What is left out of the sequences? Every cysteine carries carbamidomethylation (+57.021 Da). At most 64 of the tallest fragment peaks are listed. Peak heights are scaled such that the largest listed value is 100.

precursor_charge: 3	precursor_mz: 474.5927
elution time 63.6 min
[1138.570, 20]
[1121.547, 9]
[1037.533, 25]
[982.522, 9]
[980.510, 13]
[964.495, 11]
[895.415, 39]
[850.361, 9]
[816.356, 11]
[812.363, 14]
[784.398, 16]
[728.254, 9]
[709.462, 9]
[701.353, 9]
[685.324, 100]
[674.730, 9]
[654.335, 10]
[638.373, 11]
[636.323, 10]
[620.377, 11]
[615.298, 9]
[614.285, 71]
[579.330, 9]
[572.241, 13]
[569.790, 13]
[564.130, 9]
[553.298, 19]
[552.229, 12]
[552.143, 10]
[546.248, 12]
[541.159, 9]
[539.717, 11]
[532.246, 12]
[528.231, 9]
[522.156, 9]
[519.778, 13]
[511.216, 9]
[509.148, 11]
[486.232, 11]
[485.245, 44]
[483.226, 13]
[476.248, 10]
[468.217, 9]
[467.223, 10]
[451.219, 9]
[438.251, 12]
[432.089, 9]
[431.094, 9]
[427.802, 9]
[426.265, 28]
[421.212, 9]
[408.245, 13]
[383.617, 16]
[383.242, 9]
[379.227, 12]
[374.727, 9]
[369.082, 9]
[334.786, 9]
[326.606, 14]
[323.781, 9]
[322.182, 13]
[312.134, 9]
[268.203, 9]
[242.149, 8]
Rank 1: VALTGLT[Dehydrated]VAEYFR
Estimated probability: 80%
Also possible: other 20%
Measured neutral mass: 1420.756 Da
Fragment assignments:
685.324 → y5
614.285 → y4
485.245 → y3
1037.533 → y9
1138.570 → y10
784.398 → y6
322.182 → y2
569.790 → y10^2
980.510 → y8
620.377 → b7-H2O
638.373 → b7
1121.547 → y10-NH3
468.217 → y3-NH3
511.216 → int AEYF

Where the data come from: Conditions of this sample: organism: Macaca fascicularis; material: sperm. Cleavage enzyme: trypsin. Acquisition was done on timsTOF Pro.